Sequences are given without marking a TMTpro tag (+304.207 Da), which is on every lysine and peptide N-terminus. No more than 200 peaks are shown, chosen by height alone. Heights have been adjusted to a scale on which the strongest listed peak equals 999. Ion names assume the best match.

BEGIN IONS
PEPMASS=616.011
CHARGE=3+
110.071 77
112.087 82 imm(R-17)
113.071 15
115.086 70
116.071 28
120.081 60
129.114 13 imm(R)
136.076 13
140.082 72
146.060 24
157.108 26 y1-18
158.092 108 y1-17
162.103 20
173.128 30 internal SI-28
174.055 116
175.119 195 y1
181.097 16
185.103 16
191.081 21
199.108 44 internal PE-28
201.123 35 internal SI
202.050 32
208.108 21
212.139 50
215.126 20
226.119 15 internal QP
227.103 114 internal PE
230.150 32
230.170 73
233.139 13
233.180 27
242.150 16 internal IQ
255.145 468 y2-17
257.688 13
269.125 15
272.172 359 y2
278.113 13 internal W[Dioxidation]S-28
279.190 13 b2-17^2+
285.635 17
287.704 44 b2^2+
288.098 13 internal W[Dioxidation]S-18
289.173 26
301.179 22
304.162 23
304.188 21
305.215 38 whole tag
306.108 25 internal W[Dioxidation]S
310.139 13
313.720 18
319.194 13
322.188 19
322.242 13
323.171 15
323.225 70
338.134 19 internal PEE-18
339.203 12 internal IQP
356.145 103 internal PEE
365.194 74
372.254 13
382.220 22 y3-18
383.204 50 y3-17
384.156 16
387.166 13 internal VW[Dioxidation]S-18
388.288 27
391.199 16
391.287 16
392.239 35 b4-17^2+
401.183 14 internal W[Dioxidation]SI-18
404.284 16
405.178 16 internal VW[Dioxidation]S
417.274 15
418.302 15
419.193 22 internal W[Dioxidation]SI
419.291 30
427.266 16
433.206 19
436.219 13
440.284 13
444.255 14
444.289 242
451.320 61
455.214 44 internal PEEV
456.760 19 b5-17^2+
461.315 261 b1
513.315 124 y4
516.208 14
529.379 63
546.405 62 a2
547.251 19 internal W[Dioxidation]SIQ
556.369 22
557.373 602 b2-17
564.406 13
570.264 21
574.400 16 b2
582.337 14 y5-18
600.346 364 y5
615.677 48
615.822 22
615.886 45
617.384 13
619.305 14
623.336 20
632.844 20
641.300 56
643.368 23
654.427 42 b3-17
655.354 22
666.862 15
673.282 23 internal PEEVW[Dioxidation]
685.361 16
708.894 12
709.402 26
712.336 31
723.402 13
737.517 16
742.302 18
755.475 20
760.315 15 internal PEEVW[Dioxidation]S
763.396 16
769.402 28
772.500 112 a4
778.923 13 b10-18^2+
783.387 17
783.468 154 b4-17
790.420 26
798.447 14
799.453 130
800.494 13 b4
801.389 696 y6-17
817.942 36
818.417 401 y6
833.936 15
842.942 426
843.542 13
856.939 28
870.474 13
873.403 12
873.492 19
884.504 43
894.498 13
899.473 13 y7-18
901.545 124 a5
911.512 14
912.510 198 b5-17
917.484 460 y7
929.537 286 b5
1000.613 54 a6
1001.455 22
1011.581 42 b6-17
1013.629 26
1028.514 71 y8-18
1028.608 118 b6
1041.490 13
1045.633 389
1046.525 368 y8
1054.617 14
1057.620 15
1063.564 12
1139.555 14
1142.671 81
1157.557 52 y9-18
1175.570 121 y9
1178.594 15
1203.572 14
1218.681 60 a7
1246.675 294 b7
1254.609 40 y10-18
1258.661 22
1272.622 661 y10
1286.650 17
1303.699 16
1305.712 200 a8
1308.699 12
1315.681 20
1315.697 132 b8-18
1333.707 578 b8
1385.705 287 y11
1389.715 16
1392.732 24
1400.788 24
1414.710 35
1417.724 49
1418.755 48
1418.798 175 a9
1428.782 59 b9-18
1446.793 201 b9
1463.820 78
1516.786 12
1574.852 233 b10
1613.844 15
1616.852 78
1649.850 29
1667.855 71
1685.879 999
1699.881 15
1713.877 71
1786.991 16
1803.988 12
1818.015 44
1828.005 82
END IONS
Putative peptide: RLPEEVW[Dioxidation]SIQPR
Probability: 0.90
Could also be: n/a
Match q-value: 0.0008 | Source protein: Villin-like protein (Vill, Q91YD6) | Location: 602-613 | Observed mass: 1845.011 Da

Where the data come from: Sample origin: Mus musculus. Recorded for this sample: strain: C57BL/6J; genotype: wild type; mixed in run: ages 6, 15, 24 and 30 months. Digestion was done with trypsin. Acquired on Orbitrap Fusion Lumos.